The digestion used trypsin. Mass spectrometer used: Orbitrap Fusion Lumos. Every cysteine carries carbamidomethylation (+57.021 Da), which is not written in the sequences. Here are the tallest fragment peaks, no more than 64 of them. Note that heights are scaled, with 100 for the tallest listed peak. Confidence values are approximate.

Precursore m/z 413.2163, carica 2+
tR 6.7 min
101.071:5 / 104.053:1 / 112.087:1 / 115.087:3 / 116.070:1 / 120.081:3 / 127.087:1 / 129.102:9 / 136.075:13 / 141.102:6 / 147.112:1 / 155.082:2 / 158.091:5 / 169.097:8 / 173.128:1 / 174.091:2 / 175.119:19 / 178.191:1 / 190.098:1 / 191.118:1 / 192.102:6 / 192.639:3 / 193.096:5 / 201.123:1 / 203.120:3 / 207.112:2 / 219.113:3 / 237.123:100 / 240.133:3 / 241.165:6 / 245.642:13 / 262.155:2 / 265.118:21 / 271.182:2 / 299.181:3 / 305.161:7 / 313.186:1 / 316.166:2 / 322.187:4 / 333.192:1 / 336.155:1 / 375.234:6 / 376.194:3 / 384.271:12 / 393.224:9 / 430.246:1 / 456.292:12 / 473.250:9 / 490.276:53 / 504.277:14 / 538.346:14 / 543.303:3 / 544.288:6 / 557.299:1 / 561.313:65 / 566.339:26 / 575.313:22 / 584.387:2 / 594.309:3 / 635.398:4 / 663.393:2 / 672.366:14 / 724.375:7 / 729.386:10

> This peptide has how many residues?
Number of residues: 7.

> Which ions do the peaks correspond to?
m/z 237.123: a2
m/z 561.313: y5
m/z 490.276: y4
m/z 265.118: b2
m/z 175.119: y1
m/z 136.075: imm(Y)
m/z 245.642: y4^2
m/z 473.250: y4-NH3
m/z 393.224: y3
m/z 169.097: int. AP
m/z 724.375: y6
m/z 305.161: y2-NH3
m/z 141.102: int. AP-CO
m/z 544.288: y5-NH3
m/z 158.091: y1-NH3
m/z 322.187: y2
m/z 219.113: int. AF
m/z 376.194: y3-NH3
m/z 120.081: imm(F)
m/z 240.133: int. APA
m/z 316.166: int. PAF
m/z 112.087: imm(R-NH3)
m/z 191.118: int. AF-CO
m/z 336.155: b3

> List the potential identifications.
TYAPAFR (firm, 99%)

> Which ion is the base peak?
m/z 237.123 is due to a2, that is, the first 2 residues (TY), charge 1+, minus CO.

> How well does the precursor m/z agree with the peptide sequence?
The computed m/z is 413.2163; the error is therefore 0.0 ppm.